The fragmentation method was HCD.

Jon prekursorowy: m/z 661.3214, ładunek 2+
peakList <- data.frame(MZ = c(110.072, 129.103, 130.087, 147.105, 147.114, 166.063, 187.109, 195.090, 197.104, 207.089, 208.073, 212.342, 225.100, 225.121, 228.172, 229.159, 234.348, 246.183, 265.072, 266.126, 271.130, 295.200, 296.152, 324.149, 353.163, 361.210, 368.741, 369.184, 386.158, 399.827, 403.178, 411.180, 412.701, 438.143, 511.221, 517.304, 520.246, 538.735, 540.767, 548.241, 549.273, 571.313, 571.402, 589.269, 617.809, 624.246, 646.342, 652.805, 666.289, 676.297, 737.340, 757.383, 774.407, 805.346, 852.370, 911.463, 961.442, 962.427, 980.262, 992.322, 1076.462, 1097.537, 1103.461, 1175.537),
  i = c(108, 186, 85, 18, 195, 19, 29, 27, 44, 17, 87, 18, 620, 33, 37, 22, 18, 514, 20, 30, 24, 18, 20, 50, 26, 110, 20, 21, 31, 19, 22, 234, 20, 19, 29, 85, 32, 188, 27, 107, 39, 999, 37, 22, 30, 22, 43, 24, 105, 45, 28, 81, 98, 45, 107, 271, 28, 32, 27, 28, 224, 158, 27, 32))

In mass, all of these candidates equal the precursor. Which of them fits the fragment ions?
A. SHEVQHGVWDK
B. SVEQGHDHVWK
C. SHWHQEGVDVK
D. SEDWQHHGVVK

SHWHQEGVDVK, candidate C. Matched b and y ion counts: 6 for A, 4 for B, 20 for C and 6 for D.

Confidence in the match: 99%
Labelled peaks: 110.07 [immonium H], 129.10 [y1-H2O], 130.09 [y1-NH3], 147.11 [y1], 197.10 [a2], 207.09 [b2-H2O], 225.10 [b2], 228.17 [y2-H2O], 229.16 [y2-NH3], 246.18 [y2], 266.13 [internal-HQ], 296.15 [internal-HW-CO], 324.15 [internal-HW], 361.21 [y3], 403.18 [b6(2+)], 411.18 [b3], 517.30 [y5], 520.25 [a4], 538.74 [b9(2+)], 540.77 [y9-NH3(2+)], 548.24 [b4], 549.27 [y9(2+)], 589.27 [internal-HWHQ], 617.81 [y10(2+)], 646.34 [y6], 652.81 [parent-NH3(2+)], 676.30 [b5], 757.38 [y7-NH3], 774.41 [y7], 805.35 [b6], 911.46 [y8], 961.44 [b8], 1076.46 [b9], 1097.54 [y9], 1175.54 [b10]